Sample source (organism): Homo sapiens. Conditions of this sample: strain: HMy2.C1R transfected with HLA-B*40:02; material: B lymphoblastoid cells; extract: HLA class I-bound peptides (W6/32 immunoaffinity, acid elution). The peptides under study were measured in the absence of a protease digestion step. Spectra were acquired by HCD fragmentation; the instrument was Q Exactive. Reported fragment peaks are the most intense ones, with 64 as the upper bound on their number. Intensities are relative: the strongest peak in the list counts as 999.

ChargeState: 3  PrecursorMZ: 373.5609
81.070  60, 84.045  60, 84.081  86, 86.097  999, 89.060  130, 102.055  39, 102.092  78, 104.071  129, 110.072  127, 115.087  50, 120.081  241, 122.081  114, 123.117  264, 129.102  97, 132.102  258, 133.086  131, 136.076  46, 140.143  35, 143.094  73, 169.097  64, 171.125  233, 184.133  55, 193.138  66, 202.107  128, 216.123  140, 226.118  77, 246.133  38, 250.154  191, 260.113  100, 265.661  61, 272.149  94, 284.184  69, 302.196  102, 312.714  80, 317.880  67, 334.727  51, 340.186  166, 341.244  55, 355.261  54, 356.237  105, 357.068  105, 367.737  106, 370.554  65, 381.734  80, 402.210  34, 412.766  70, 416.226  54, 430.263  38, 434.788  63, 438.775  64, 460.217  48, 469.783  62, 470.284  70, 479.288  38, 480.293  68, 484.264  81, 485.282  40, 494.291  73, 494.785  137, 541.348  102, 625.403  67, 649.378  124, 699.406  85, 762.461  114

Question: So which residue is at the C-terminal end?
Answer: Leucine or isoleucine (L/I).

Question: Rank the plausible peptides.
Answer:
  LERLIHPQL	almost certain

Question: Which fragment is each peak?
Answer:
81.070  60 ?, 84.045  60 imm E-18, 84.081  86 ?, 86.097  999 imm L/I, 89.060  130 ?, 102.055  39 imm E, 102.092  78 ?, 104.071  129 ?, 110.072  127 imm H, 115.087  50 ?, 120.081  241 ?, 122.081  114 ?, 123.117  264 ?, 129.102  97 ?, 132.102  258 y1, 133.086  131 ?, 136.076  46 ?, 140.143  35 ?, 143.094  73 ?, 169.097  64 ?, 171.125  233 ?, 184.133  55 ?, 193.138  66 ?, 202.107  128 ?, 216.123  140 ?, 226.118  77 ?, 246.133  38 ?, 250.154  191 ?, 260.113  100 ?, 265.661  61 ?, 272.149  94 ?, 284.184  69 ?, 302.196  102 ?, 312.714  80 ?, 317.880  67 ?, 334.727  51 ?, 340.186  166 y3-17, 341.244  55 ?, 355.261  54 ?, 356.237  105 ?, 357.068  105 ?, 367.737  106 ?, 370.554  65 ?, 381.734  80 b6^2+, 402.210  34 ?, 412.766  70 ?, 416.226  54 ?, 430.263  38 b7^2+, 434.788  63 ?, 438.775  64 y7^2+, 460.217  48 ?, 469.783  62 ?, 470.284  70 ?, 479.288  38 ?, 480.293  68 ?, 484.264  81 ?, 485.282  40 b8-18^2+, 494.291  73 b8^2+, 494.785  137 y8-17^2+, 541.348  102 ?, 625.403  67 b5, 649.378  124 ?, 699.406  85 ?, 762.461  114 b6

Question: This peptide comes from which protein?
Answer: BLOC-3 complex member HPS1 (HPS1, Q92902), residues 171 to 179.

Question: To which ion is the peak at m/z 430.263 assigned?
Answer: The signal at m/z 430.263 is annotated b7^2+: the first 7 residues (LERLIHP), charge 2+.

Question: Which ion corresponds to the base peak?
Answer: The peak at m/z 86.097 is assigned to imm L/I, which represents the immonium ion of leucine or isoleucine.

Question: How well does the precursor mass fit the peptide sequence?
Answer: The expected m/z is 373.5609, making the error +0.1 ppm.